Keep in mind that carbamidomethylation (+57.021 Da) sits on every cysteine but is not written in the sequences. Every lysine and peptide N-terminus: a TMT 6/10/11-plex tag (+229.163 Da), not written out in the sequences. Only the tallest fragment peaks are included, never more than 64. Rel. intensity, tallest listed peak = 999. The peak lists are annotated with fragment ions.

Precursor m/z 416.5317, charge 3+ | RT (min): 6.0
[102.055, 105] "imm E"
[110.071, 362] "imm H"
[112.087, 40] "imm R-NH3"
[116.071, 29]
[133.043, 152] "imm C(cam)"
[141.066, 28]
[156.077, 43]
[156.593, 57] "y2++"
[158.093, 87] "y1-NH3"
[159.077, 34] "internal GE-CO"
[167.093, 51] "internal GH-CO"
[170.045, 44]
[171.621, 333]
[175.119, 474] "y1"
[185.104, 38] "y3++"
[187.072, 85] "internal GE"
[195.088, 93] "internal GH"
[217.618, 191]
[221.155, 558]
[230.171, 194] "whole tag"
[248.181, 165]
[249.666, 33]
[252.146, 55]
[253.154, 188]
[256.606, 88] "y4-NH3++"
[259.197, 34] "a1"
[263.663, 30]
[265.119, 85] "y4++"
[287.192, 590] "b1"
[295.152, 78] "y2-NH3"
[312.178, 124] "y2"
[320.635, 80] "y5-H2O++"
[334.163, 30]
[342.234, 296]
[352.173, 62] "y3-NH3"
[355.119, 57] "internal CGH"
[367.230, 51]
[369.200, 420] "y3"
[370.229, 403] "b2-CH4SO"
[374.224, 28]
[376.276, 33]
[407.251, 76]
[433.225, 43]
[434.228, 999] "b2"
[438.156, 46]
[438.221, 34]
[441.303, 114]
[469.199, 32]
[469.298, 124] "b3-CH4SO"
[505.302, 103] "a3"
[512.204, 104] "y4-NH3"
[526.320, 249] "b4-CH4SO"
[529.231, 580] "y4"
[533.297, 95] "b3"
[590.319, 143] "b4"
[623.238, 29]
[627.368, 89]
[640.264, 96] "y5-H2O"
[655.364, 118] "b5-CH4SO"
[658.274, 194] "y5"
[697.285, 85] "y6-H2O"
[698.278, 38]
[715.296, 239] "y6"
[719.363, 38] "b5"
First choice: GM[Oxidation]VGECGHR
Est. probability: 99%
Elemental formula: C46[13C]4H83N16[15N]O16S2 | Bond coverage: 8 of 8 | Taxon: Chaetomium thermophilum

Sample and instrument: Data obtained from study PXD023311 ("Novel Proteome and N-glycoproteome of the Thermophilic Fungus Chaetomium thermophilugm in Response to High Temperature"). Origin (species): Thermochaetoides thermophila. Conditions of this sample: strain: CGMCC 3.17990; material: mycelium; medium: CCM medium; time: 3 days growth; temperature: 30, 50 and 55 °C mixed in one TMT set; fraction: 15. Proteolysis was carried out with trypsin. Instrument used: Q Exactive Plus. Fragmentation used: HCD.